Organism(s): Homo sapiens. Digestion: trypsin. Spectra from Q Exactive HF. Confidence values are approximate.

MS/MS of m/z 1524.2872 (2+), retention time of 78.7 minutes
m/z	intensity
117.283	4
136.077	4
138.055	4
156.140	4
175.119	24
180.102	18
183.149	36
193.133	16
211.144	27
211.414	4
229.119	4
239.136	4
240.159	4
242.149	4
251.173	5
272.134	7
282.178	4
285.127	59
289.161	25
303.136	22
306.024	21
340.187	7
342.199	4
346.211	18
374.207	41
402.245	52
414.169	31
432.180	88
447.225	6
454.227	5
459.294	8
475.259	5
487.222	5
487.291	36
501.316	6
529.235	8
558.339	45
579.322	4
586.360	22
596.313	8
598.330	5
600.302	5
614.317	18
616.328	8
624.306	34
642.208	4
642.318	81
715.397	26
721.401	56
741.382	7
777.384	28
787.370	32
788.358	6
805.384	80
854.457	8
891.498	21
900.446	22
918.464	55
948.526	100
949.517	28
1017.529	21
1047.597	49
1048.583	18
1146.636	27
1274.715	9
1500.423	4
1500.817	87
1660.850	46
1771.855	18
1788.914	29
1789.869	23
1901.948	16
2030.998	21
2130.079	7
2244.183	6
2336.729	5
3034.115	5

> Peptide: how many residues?
Its length is 26 residues.

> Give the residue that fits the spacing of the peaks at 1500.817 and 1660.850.
The step is 160.033; cysteine (C) with carbamidomethylation has residue mass 160.031 and matches it.

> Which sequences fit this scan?
(ac)-LM(ox)EPIYLVEIQC(cam)PEQVVGGIYGVLNR, 0.85

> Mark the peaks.
| m/z | ion |
|---|---|
| 948.526 | y9+ |
| 432.180 | b3+ |
| 1500.817 | y14+ |
| 642.318 | b5+ |
| 805.384 | b6+ |
| 285.127 | b2-H2O+ |
| 721.401 | y6+ |
| 918.464 | b7+ |
| 402.245 | y3+ |
| 1047.597 | y10+ |
| 1660.850 | y15+ |
| 558.339 | y5+ |
| 374.207 | int. PIY |
| 487.291 | int. PIYL |
| 183.149 | int. PI-CO |
| 624.306 | b5-H2O+ |
| 787.370 | b6-H2O+ |
| 414.169 | b3-H2O+ |
| 1788.914 | y16+ |
| 777.384 | a6+ |
| 211.144 | int. PI |
| 289.161 | y2+ |
| 175.119 | y1+ |
| 586.360 | int. PIYLV |
| 303.136 | b2+ |
| 900.446 | b7-H2O+ |
| 2030.998 | y18+ |
| 891.498 | y8+ |
| 1017.529 | b8+ |
| 1771.855 | y16-NH3+ |
| 1274.715 | y12+ |
| 529.235 | b4+ |
| 272.134 | y2-NH3+ |
| 741.382 | b6-CH4SO+ |
| 2130.079 | y19+ |
| 340.187 | int. EPI |
| 501.316 | y4+ |
| 487.222 | int. M(ox)EPI |
| 454.227 | int. PEQV |
| 229.119 | int. VE |
| 136.077 | immonium Y |
| 242.149 | int. IQ |

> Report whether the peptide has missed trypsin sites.
None present.

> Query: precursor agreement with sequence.
Calculated m/z 1524.2827 implies an error of +3.0 ppm.

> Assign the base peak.
m/z 948.526 is labelled y9+, which refers to the last 9 residues (GGIYGVLNR), charge 1+.

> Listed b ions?
b2, b3, b4, b5, b6, b7 and b8.